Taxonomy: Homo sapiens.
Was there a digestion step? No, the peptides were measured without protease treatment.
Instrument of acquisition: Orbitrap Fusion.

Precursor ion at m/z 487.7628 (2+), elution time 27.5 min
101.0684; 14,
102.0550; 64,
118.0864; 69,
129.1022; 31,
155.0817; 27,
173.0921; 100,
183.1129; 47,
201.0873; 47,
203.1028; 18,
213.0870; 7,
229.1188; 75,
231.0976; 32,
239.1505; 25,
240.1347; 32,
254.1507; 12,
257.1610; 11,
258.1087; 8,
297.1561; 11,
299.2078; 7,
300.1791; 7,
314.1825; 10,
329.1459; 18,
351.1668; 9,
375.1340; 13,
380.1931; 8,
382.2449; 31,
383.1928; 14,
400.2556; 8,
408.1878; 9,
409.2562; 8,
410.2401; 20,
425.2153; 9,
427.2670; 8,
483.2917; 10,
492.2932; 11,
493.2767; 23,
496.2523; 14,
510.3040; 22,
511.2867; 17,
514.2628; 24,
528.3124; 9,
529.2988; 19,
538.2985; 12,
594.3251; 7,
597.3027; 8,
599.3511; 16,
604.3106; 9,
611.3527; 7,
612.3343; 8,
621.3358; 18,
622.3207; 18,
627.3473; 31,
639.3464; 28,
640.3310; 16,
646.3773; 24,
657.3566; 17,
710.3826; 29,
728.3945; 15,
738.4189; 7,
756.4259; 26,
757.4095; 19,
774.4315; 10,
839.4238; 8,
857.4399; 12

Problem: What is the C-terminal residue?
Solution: Valine (V)

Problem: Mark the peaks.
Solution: 118.09 -> y1+, 646.38 -> y6+, 774.43 -> y7+, 201.09 -> b2+, 329.15 -> b3+, 514.26 -> b5+, 627.35 -> b6+, 728.39 -> b7+, 857.44 -> b8+, 229.12 -> y2-H2O+, 756.43 -> y7-H2O+, 757.41 -> y7-NH3+, 496.25 -> b5-H2O+, 710.38 -> b7-H2O+, 839.42 -> b8-H2O+, 173.09 -> a2+, 599.35 -> a6+, 203.10 -> internal-TE-CO, 213.09 -> internal-TE-H2O, 231.10 -> internal-TE, 257.16 -> internal-QK, 258.11 -> internal-EQ, 299.21 -> internal-KGL, 314.18 -> internal-QKG, 400.26 -> internal-KGLT, 427.27 -> internal-QKGL, 102.06 -> imm(E)

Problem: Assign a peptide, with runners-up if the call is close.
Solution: AEQKGLTEV
Assignment confidence: 99%

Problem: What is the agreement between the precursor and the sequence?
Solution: The m/z should be 487.7613 in theory, so the error is +3.1 ppm.

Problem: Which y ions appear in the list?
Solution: y1, y6 and y7.